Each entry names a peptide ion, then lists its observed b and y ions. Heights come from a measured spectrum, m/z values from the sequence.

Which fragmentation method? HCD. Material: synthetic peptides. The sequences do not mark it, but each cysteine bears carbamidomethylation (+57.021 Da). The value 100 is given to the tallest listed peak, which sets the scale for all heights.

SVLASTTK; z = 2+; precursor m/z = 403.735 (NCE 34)
(147.1128 22) "y1";
(187.1077 53) "b2";
(248.1605 41) "y2";
(300.1918 3) "b3";
(310.6843 1) "y6++";
(349.2082 24) "y3";
(436.2402 43) "y4";
(507.2773 55) "y5";
(620.3614 100) "y6"

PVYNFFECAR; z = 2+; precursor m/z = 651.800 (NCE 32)
(175.1190 6) "y1";
(197.1284 50) "b2";
(246.1561 3) "y2";
(360.1918 10) "b3";
(406.1867 11) "y3";
(474.2347 6) "b4";
(535.2293 13) "y4";
(621.3031 3) "b5";
(682.2977 32) "y5";
(829.3661 29) "y6";
(943.4091 41) "y7";
(1106.4724 100) "y8";
(1205.5408 18) "y9"

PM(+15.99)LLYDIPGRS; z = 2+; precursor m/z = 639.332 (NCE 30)
(106.0499 3) "y1";
(245.0954 100) "b2";
(319.1725 4) "y3";
(358.1795 70) "b3";
(416.2252 77) "y4";
(471.2636 31) "b4";
(529.3093 62) "y5";
(586.8102 6) "b10++";
(590.8052 4) "y10++";
(634.3269 7) "b5";
(644.3362 48) "y6";
(749.3538 19) "b6";
(807.3995 100) "y7";
(862.4379 4) "b7";
(920.4836 60) "y8";
(1033.5676 70) "y9";
(1180.6030 9) "y10"

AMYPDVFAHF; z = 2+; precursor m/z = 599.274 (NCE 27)
(166.0863 59) "y1";
(203.0849 33) "b2";
(303.1452 11) "y2";
(366.1482 5) "b3";
(374.1823 5) "y3";
(416.7030 42) "y7++";
(498.2347 46) "y8++";
(521.2507 9) "y4";
(620.3191 8) "y5";
(735.3461 12) "y6";
(832.3988 100) "y7";
(995.4622 31) "y8"

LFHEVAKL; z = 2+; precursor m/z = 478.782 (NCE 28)
(132.1019 29) "y1";
(260.1969 24) "y2";
(261.1598 16) "b2";
(331.2340 8) "y3";
(348.7056 100) "y6++";
(398.2187 24) "b3";
(413.2345 19) "b7++";
(422.2398 57) "y7++";
(430.3024 9) "y4";
(527.2612 22) "b4";
(559.3450 24) "y5";
(626.3297 28) "b5";
(696.4039 50) "y6";
(697.3668 47) "b6";
(825.4617 14) "b7";
(843.4723 43) "y7"

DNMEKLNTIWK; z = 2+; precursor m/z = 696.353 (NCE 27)
(147.1128 21) "y1";
(230.0771 30) "b2";
(333.1921 51) "y2";
(361.1176 10) "b3";
(446.2762 4) "y3";
(451.7766 2) "y7++";
(473.7186 2) "b8++";
(490.1602 9) "b4";
(516.2979 2) "y8++";
(547.3239 6) "y4";
(581.8181 17) "y9++";
(618.2552 2) "b5";
(623.3002 3) "b10++";
(638.8395 100) "y10++";
(661.3668 14) "y5";
(731.3392 8) "b6";
(774.4509 25) "y6";
(845.3822 4) "b7";
(902.5458 20) "y7";
(946.4299 7) "b8";
(1031.5884 16) "y8";
(1059.5139 13) "b9";
(1162.6289 5) "y9";
(1245.5933 4) "b10"

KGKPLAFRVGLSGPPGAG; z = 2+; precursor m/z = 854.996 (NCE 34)
(147.0764 2) "y2";
(186.1237 51) "b2";
(301.1506 37) "y4";
(314.2187 80) "b3";
(398.2034 100) "y5";
(411.2714 6) "b4";
(455.2249 15) "y6";
(524.3555 8) "b5";
(527.8297 2) "b10++";
(542.2569 5) "y7";
(595.3926 8) "b6";
(656.3984 18) "b13++";
(698.3908 5) "y15++";
(704.9248 25) "b14++";
(712.3624 2) "y9";
(742.4610 5) "b7";
(753.4512 8) "b15++";
(762.4383 9) "y16++";
(781.9619 12) "b16++";
(811.4308 3) "y10";
(817.4805 9) "b17++";
(898.5621 8) "b8";
(967.5320 11) "y11";
(1054.6520 3) "b10";
(1114.6003 22) "y12";
(1167.7361 3) "b11";
(1185.6375 29) "y13";
(1254.7681 2) "b12";
(1298.7216 15) "y14";
(1311.7896 18) "b13";
(1395.7743 92) "y15"

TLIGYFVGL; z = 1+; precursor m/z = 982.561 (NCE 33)
(132.1019 3) "y1";
(189.1234 14) "y2";
(215.1390 100) "b2";
(288.1918 16) "y3";
(328.2231 18) "b3";
(385.2445 41) "b4";
(548.3079 18) "b5";
(695.3763 7) "b6";
(794.4447 2) "b7"

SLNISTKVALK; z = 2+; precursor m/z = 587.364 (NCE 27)
(147.1128 18) "y1";
(201.1234 32) "b2";
(260.1969 9) "y2";
(315.1663 55) "b3";
(331.2340 10) "y3";
(428.2504 13) "b4";
(430.3024 10) "y4";
(457.7689 1) "b9++";
(487.3057 83) "y9++";
(515.2824 4) "b5";
(543.8477 13) "y10++";
(558.3973 6) "y5";
(659.4450 16) "y6";
(744.4250 1) "b7";
(746.4771 100) "y7";
(843.4935 7) "b8";
(859.5612 35) "y8";
(914.5306 12) "b9";
(973.6041 55) "y9";
(1027.6146 12) "b10"

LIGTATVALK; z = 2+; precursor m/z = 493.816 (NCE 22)
(227.1754 31) "b2";
(284.1969 2) "b3";
(385.2445 1) "b4";
(437.2738 3) "y9++";
(531.3501 2) "y5";
(602.3872 4) "y6";
(703.4349 4) "y7";
(760.4564 100) "y8";
(873.5404 5) "y9"

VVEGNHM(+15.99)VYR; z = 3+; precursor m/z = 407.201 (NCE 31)
(175.1190 88) "y1";
(199.1441 72) "b2";
(338.1823 72) "y2";
(361.1761 72) "y5++";
(418.1976 22) "y6++";
(437.2507 100) "y3";
(446.7083 69) "y7++";
(511.2296 75) "y8++";
(560.7639 53) "y9++";
(584.2861 62) "y4";
(721.3450 34) "y5";
(783.3454 9) "b7";
(835.3879 6) "y6";
(892.4094 31) "y7";
(1021.4520 9) "y8"

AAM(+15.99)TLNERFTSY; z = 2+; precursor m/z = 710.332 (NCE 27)
(143.0815 28) "b2";
(182.0812 81) "y1";
(269.1132 75) "y2";
(290.1169 26) "b3";
(391.1646 17) "b4";
(525.7555 9) "b9++";
(639.2952 13) "y10++";
(673.3304 24) "y5";
(802.3730 21) "y6";
(903.4353 14) "b8";
(916.4159 100) "y7";
(1029.5000 40) "y8";
(1050.5037 20) "b9";
(1130.5476 77) "y9";
(1151.5514 21) "b10";
(1277.5830 10) "y10"

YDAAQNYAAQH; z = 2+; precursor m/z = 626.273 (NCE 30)
(156.0768 44) "y1";
(279.0975 100) "b2";
(284.1353 12) "y2";
(350.1347 72) "b3";
(355.1725 28) "y3";
(421.1718 11) "b4";
(426.2096 43) "y4";
(589.2729 24) "y5";
(703.3158 51) "y6";
(831.3744 35) "y7";
(902.4115 30) "y8";
(973.4486 33) "y9";
(1088.4756 11) "y10"